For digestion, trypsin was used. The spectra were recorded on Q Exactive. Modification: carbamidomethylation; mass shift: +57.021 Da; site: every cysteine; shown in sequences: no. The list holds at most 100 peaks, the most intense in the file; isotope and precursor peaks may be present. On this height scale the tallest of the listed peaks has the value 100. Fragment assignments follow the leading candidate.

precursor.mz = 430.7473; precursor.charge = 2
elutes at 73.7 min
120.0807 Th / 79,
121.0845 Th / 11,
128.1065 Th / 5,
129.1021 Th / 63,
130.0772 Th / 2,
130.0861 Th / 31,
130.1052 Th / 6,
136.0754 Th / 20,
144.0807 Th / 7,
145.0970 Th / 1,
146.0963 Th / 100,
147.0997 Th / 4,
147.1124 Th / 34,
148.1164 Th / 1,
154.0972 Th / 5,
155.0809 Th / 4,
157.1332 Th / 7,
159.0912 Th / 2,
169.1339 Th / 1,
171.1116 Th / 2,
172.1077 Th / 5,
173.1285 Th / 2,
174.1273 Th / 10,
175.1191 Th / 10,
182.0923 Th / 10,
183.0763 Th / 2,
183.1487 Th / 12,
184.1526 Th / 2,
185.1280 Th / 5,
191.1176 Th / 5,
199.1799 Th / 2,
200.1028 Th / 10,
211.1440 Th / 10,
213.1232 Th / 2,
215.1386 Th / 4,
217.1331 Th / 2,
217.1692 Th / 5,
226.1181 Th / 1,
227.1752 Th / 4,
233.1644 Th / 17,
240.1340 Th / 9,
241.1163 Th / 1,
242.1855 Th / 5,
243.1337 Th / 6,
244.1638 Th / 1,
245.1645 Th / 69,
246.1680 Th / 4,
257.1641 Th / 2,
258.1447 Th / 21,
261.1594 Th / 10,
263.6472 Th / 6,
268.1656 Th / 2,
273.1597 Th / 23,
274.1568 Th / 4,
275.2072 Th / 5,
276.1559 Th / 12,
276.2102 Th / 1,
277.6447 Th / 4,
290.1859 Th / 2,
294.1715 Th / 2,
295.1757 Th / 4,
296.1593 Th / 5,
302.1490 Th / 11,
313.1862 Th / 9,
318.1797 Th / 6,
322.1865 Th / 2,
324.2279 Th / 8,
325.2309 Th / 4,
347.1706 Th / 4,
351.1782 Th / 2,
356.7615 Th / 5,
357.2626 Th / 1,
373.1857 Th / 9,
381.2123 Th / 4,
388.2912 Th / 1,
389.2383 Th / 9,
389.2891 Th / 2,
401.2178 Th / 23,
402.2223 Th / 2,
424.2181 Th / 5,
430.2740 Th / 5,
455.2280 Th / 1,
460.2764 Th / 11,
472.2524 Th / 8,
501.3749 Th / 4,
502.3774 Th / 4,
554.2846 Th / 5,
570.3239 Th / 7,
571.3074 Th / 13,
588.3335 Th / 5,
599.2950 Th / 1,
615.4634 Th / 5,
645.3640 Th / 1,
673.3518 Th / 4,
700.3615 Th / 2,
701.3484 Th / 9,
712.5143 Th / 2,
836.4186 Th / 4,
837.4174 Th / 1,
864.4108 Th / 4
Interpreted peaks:
y1	147.11
y2	276.16
y3	389.24
y4	460.28
y5	588.33
b2	273.16
b3	401.22
b4	472.25
y1-H2O	129.10
y1-NH3	130.09
y2-H2O	258.14
y5-H2O	570.32
y5-NH3	571.31
b4-NH3	455.23
a2	245.16
int QAL	313.19
int FQA	347.17
imm(F)	120.08
imm(F) 13C	121.08
y1-H2O 13C	130.11
y1 13C	148.12
a2 13C	246.17
b3 13C	402.22
Peptide call: [+26.0157]-VFQALEK
Match confidence: 80%
Close rivals: something unlisted (20%)
Precursor neutral mass: 859.480 Da